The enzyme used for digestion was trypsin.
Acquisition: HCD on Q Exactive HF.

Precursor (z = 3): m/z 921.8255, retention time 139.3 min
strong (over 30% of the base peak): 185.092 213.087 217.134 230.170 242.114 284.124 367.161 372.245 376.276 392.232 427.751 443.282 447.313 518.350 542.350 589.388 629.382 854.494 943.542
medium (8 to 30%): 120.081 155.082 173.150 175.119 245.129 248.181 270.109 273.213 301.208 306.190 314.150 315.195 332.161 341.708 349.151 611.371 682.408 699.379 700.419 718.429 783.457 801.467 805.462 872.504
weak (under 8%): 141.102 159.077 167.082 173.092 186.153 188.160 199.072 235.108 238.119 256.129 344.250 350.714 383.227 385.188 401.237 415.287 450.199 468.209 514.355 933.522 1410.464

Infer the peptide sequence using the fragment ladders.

Precursor at m/z 921.8255 and 3+, hence neutral mass 2762.455 Da.

We read the y series from the C-terminus, starting from water plus a proton (19.018):
y1 376.276: +357.258 = K(+229.16)
y2 447.313: +71.037 = A
y3 518.350: +71.037 = A
y4 589.388: +71.038 = A
y5 718.429: +129.041 = E
y6 805.462: +87.033 = S
y7 933.522: +128.060 = Q
Delta mass, final y ion to intact peptide (MH+): 1829.94 = an unassigned stretch

b ladder from the N-terminus, baseline proton = 1.007:
b1 301.208: +300.201 = A with the terminal +229.16
b2 372.245: +71.037 = A
b3 443.282: +71.037 = A
b4 542.350: +99.068 = V
b5 629.382: +87.032 = S
b6 700.419: +71.037 = A
b7 801.467: +101.048 = T
b8 872.504: +71.037 = A
b9 943.542: +71.038 = A

b 943.542 plus y 933.522 differs from the neutral mass plus two protons by 887.41 = an unassigned stretch

What the steps support is [TMT6plex]-AAAVSATAA{887.41}QSEAAAK[TMT6plex]; they leave the rest open.

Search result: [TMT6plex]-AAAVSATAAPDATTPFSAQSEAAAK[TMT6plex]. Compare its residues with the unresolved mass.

The gap of 887.41 is PDATTPFSA, calculated 887.402.
Peptide mass: 2762.449 Da (calculated).

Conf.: 0.99
Assignments: y1 (376.276); y2 (447.313); y3 (518.350); y4 (589.388); y5 (718.429); y6 (805.462); y7 (933.522); b1 (301.208); b2 (372.245); b3 (443.282); b4 (542.350); b5 (629.382); b6 (700.419); b7 (801.467); b8 (872.504); b9 (943.542); y5-H2O(2+) (350.714); b5-H2O (611.371); b6-H2O (682.408); b7-H2O (783.457); b8-H2O (854.494); a1 (273.213); a2 (344.250); a3 (415.287); a4 (514.355); int. AT-H2O (155.082); int. SA (159.077); int. AT (173.092); int. PD-CO (185.092); int. PD (213.087); int. PF-CO (217.134); int. FS (235.108); int. PF (245.129); int. APD (284.124); int. PFS-H2O (314.150); int. PFS (332.161); F immonium (120.081); cleaved tag (230.170)